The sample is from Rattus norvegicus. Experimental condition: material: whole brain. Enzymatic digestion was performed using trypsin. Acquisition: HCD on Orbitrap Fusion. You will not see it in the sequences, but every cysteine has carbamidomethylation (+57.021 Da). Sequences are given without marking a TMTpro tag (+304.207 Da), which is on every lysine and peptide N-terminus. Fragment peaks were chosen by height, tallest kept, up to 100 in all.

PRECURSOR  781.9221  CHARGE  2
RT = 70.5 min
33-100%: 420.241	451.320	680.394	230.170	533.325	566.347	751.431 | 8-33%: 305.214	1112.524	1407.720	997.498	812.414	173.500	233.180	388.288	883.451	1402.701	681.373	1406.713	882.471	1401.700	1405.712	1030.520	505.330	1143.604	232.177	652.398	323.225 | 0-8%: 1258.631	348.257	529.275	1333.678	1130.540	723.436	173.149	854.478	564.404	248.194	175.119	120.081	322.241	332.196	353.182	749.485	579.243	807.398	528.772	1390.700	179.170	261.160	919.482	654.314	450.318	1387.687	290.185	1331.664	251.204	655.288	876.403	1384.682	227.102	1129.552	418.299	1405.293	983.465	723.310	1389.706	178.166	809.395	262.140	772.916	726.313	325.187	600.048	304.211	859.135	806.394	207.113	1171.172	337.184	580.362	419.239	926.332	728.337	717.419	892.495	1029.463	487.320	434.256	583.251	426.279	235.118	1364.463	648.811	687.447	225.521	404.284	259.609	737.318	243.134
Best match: DIFAMDDK (99%)
Modified residues: only the fixed ones
Cleavages seen: 7 of 7
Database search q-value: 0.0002
Precursor neutral mass: 1561.830 Da
Order not shown by the fragments: none
Labelled peaks:
451.320	y1+
566.347	y2+
681.373	y3+
812.414	y4+
883.451	y5+
1030.520	y6+
1143.604	y7+
420.241	b1+
533.325	b2+
680.394	b3+
751.431	b4+
882.471	b5+
997.498	b6+
1112.524	b7+
505.330	a2+
652.398	a3+
723.436	a4+
854.478	a5+
772.916	precursor-H2O++
261.160	internal IF
332.196	internal IFA
120.081	imm(F)
305.214	cleaved tag